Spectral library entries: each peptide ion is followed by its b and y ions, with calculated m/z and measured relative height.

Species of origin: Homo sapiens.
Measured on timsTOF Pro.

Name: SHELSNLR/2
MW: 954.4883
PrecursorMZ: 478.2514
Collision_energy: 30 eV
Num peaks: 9
225.098 74 b2
288.203 65 y2
354.141 47 b3
467.225 52 b4
489.278 81 y4
554.257 41 b5
602.362 100 y5
731.405 84 y6
868.464 28 y7

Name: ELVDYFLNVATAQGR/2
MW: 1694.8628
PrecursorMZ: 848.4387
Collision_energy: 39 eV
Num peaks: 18
232.140 74 y2
243.134 69 b2
360.199 89 y3
431.236 79 y4
457.229 59 b4
532.284 64 y5
603.321 41 y6
620.293 62 b5
702.389 100 y7
767.361 27 b6
816.432 79 y8
880.445 8 b7
929.516 61 y9
994.488 64 b8
1076.585 43 y10
1093.556 42 b9
1239.648 66 y11
1354.675 54 y12

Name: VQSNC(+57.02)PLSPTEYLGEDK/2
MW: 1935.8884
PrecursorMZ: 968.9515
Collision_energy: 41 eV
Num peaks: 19
262.140 38 y2
315.166 56 b3
429.209 65 b4
448.204 24 y4
561.288 63 y5
589.240 100 b5
724.351 38 y6
799.377 75 b7
853.394 50 y7
886.409 37 b8
954.441 29 y8
1051.494 55 y9
1138.526 63 y10
1213.552 29 b11
1348.663 34 y12
1376.615 26 b12
1489.699 35 b13
1508.694 23 y13
1622.737 31 y14

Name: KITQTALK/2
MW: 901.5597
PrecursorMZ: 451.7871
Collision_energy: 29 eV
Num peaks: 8
331.234 16 y3
432.282 38 y4
560.340 100 y5
572.340 36 b5
643.377 50 b6
661.388 65 y6
756.461 35 b7
774.472 38 y7

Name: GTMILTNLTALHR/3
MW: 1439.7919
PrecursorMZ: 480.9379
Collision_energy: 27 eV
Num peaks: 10
312.178 50 y2
425.262 14 y3
496.299 41 y4
576.348 67 y10++
597.347 70 y5
641.869 71 y11++
710.431 72 y6
824.474 100 y7
925.521 64 y8
1151.690 65 y10

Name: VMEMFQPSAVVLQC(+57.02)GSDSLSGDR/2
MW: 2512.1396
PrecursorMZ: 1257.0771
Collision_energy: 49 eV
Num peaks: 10
434.199 19 y4
634.315 62 y6
638.268 59 b5
749.342 53 y7
766.326 74 b6
1021.448 8 b9
1053.427 63 y10
1181.485 32 y11
1219.585 100 b11
1294.569 52 y12

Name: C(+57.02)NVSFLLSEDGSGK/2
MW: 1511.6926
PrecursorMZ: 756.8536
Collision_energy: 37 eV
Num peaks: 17
275.081 84 b2
291.166 37 y3
348.188 53 y4
374.149 100 b3
461.181 40 b4
463.215 42 y5
592.257 34 y6
608.250 32 b5
679.289 45 y7
721.334 15 b6
792.373 47 y8
834.418 27 b7
905.457 11 y9
921.450 10 b8
1052.526 38 y10
1139.558 45 y11
1238.626 39 y12

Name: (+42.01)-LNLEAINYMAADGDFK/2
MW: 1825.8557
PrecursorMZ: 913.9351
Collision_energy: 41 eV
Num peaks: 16
383.229 100 b3
466.230 83 y4
512.271 86 b4
581.257 52 y5
583.309 48 b5
652.294 40 y6
696.393 54 b6
723.331 54 y7
810.436 73 b7
854.371 31 y8
1017.435 49 y9
1131.478 53 y10
1175.577 29 b10
1244.562 30 y11
1315.599 6 y12
1444.641 78 y13

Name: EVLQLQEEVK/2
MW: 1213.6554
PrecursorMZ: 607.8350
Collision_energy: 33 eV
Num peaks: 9
229.118 38 b2
342.202 57 b3
470.261 69 b4
583.345 39 b5
632.325 97 y5
711.404 33 b6
745.409 100 y6
873.468 43 y7
986.552 62 y8